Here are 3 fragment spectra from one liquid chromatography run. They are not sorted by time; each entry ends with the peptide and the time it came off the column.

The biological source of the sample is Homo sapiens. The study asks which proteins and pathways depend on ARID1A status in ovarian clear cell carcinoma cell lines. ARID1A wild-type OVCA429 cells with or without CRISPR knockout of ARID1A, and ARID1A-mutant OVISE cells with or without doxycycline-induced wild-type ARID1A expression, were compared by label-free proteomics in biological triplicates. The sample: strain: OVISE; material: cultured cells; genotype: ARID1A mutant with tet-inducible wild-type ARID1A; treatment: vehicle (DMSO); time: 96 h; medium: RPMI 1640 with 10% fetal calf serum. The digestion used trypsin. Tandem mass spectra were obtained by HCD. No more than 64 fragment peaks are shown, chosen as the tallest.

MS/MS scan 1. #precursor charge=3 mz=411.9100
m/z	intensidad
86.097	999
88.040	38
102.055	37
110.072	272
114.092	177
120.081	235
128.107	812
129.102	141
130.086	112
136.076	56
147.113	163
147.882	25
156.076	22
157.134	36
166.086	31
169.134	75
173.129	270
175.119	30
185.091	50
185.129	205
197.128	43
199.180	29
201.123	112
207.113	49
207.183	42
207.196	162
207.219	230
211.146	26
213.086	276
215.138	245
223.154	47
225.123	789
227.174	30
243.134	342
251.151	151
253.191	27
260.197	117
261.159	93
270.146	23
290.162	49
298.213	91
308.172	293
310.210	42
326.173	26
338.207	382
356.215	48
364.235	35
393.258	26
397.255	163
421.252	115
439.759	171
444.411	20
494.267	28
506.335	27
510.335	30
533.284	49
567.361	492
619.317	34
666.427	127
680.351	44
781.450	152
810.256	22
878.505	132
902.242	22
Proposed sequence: [Acetyl]-ISIPDVGLHLK, near certain
Marked peaks: 86.097 [imm(L/I)], 88.040 [imm(D)], 110.072 [imm(H)], 128.107 [a1], 129.102 [y1-H2O], 130.086 [y1-NH3], 147.113 [y1], 173.129 [internal SI-CO], 185.091 [internal PD-CO], 201.123 [internal SI], 213.086 [internal PD], 215.138 [a2], 223.154 [internal LH-CO], 225.123 [b2-H2O], 243.134 [b2], 251.151 [internal LH], 260.197 [y2], 308.172 [internal GLH], 326.173 [internal IPD], 338.207 [b3-H2O], 356.215 [b3], 364.235 [internal LHL], 397.255 [y3], 421.252 [internal GLHL], 439.759 [y8^2], 510.335 [y4], 567.361 [y5], 619.317 [internal PDVGLH], 666.427 [y6], 781.450 [y7], 878.505 [y8]
Retention time: 153.9 min

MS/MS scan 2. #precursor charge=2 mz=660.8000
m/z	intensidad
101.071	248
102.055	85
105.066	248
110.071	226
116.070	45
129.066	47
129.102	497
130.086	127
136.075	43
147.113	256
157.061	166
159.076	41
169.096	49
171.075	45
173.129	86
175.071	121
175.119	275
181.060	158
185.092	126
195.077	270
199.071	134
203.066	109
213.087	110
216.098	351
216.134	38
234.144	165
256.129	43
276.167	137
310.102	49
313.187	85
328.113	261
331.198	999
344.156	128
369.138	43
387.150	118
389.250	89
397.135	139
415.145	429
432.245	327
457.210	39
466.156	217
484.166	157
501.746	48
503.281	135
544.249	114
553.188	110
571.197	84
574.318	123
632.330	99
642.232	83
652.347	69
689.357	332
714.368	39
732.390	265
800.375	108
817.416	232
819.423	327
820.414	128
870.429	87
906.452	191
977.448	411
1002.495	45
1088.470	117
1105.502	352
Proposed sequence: SQQC[Carbamidomethyl]QGNELTR, near certain
Marked peaks: 101.071 [imm(Q)], 102.055 [imm(E)], 175.119 [y1], 199.071 [b2-NH3], 216.098 [b2], 276.167 [y2], 344.156 [b3], 389.250 [y3], 544.249 [y9-H2O^2], 632.330 [y5], 689.357 [y6], 817.416 [y7], 977.448 [y8], 1088.470 [y9-NH3], 1105.502 [y9]
Retention time: 34.2 min

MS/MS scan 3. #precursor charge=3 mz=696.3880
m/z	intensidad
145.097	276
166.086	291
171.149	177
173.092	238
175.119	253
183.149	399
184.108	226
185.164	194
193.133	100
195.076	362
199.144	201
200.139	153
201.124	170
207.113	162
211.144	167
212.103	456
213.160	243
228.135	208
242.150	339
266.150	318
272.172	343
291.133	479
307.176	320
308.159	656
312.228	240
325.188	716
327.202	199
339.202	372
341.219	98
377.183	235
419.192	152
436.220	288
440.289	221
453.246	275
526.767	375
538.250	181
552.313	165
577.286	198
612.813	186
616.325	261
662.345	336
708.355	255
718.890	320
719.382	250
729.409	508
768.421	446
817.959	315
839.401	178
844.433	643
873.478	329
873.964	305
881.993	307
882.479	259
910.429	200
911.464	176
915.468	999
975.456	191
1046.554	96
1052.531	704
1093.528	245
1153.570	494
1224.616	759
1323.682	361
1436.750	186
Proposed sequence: NPLQVVLVATHADIMNVPR, near certain
Marked peaks: 145.097 [internal AT-CO], 171.149 [internal VV-CO], 173.092 [internal AT], 175.119 [y1], 183.149 [internal PL-CO], 184.108 [a2], 185.164 [internal VL-CO], 195.076 [b2-NH3], 199.144 [internal VV], 200.139 [internal QV-CO], 211.144 [internal PL], 212.103 [b2], 213.160 [internal VL], 228.135 [internal QV], 242.150 [internal LQ], 272.172 [y2], 307.176 [b3-H2O], 308.159 [b3-NH3], 312.228 [internal VVL], 325.188 [b3], 327.202 [internal QVV], 339.202 [internal PLQ], 341.219 [internal LQV], 436.220 [b4-NH3], 440.289 [internal LQVV], 453.246 [b4], 526.767 [y9^2], 552.313 [b5], 577.286 [y10^2], 612.813 [y11^2], 616.325 [y5], 662.345 [y12^2], 718.890 [y13^2], 729.409 [y6], 768.421 [y14^2], 817.959 [y15^2], 844.433 [y7], 873.478 [y16-NH3^2], 881.993 [y16^2], 915.468 [y8], 1052.531 [y9], 1153.570 [y10], 1224.616 [y11], 1323.682 [y12], 1436.750 [y13]
Retention time: 199.0 min